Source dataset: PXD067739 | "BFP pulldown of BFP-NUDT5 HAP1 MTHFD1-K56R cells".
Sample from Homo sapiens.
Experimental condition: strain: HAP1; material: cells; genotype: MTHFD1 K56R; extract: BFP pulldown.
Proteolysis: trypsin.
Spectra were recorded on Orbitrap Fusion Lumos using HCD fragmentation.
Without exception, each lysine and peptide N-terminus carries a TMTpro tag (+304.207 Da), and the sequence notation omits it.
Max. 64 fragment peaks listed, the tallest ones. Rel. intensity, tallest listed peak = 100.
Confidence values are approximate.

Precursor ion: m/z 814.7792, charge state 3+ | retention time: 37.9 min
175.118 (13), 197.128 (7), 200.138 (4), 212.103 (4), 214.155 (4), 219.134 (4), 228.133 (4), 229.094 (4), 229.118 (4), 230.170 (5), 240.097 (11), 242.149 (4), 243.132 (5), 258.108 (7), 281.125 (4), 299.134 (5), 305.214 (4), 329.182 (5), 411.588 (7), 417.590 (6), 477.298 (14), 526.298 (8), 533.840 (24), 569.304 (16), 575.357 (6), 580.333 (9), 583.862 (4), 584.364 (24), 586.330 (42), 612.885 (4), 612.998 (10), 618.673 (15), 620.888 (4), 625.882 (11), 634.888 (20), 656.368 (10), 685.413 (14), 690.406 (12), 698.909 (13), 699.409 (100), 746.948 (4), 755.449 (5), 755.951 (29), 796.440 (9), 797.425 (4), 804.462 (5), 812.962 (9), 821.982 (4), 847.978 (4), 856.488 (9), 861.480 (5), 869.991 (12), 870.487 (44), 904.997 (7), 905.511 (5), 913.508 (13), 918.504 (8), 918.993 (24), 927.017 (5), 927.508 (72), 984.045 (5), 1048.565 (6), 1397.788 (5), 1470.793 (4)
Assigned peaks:
| m/z | ion |
|---|---|
| 219.13 | y2+ |
| 477.30 | b3++ |
| 533.84 | b4++ |
| 584.36 | b5++ |
| 634.89 | b6++ |
| 699.41 | b7++ |
| 755.95 | b8++ |
| 870.49 | b10++ |
| 927.51 | b11++ |
| 984.05 | b12++ |
| 1048.57 | b13++ |
| 329.18 | y3-H2O+ |
| 575.36 | b5-H2O++ |
| 625.88 | b6-H2O++ |
| 690.41 | b7-H2O++ |
| 746.95 | b8-H2O++ |
| 804.46 | b9-H2O++ |
| 861.48 | b10-H2O++ |
| 918.50 | b11-H2O++ |
| 918.99 | b11-NH3++ |
| 200.14 | internal NI-CO |
| 214.16 | internal QI-CO |
| 228.13 | internal NI |
| 229.09 | internal NN |
| 229.12 | internal ID |
| 240.10 | internal EQ-H2O |
| 242.15 | internal QI |
| 243.13 | internal EL |
| 258.11 | internal EQ |
| 305.21 | cleaved tag |
Best match: SKELTTEIDNNIEQIS (confidence 99%)
Backbone bonds with an ion: 11 of 15
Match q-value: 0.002
Source protein: Keratin, type I cytoskeletal 10 (KRT10, P13645)
Protein positions: 344-359
Neutral mass: 2441.316 Da
Residues the ladder does not order: S1-E3, D9-N10, I15-S16